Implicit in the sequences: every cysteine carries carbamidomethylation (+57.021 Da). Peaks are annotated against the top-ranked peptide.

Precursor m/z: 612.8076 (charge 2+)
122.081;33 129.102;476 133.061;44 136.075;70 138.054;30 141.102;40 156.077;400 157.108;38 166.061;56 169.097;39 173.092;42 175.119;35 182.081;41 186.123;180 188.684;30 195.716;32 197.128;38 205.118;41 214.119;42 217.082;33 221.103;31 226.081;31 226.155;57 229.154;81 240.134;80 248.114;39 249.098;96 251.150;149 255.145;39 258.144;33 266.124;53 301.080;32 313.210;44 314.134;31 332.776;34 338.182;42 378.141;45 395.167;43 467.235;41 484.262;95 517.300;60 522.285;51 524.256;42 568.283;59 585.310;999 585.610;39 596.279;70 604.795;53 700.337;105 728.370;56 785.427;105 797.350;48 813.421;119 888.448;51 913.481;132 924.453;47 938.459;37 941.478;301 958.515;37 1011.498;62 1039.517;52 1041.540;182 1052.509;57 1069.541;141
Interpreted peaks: y1 +H at 156.08, y8 at 1011.50, b2 +NV at 214.12, b6 at 700.34, b7 +L at 813.42, b8 +Q at 941.48, b9 +Q at 1069.54, y2-H2O at 266.12, y3-NH3 at 395.17, b5-H2O at 568.28, b9-NH3 at 1052.51, a2 at 186.12, a7 at 785.43, a8 at 913.48, a9 at 1041.54
Candidate: NVSRENLQQH
Reliability: 99%
Theoretical neutral mass: 1223.6007 Da; Matched intensity: 35%; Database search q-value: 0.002; From protein: Endoplasmin homolog (enpl-1, Q22235); Residues: 423-432; Taxon: Caenorhabditis elegans; Precursor neutral mass: 1223.601 Da

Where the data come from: Organism: Caenorhabditis elegans. The study asks whether the disordered C-terminal domain of the synaptonemal complex protein SYP-4 carries phosphorylation sites that regulate meiotic crossovers in C. elegans. HA-tagged SYP-4 was immunoprecipitated from meiotic nuclei of synchronised young adults (three biological replicates; two trypsin-digested, one chymotrypsin-digested) and analysed for phosphosites. There are no treatment or genotype comparisons. Sample conditions: strain: syp-4::ha(ie29); gfp::cosa-1(meIs8); genotype: HA-tagged SYP-4, GFP-tagged COSA-1; material: meiotic nuclei from germline; time: young adult (48 hours after L1); medium: peptone-enriched nematode growth medium with E. coli OP50; treatment: bait: anti-HA antibody (SYP-4::HA); extract: anti-HA immunoprecipitation, in-gel digestion. Enzyme: chymotrypsin.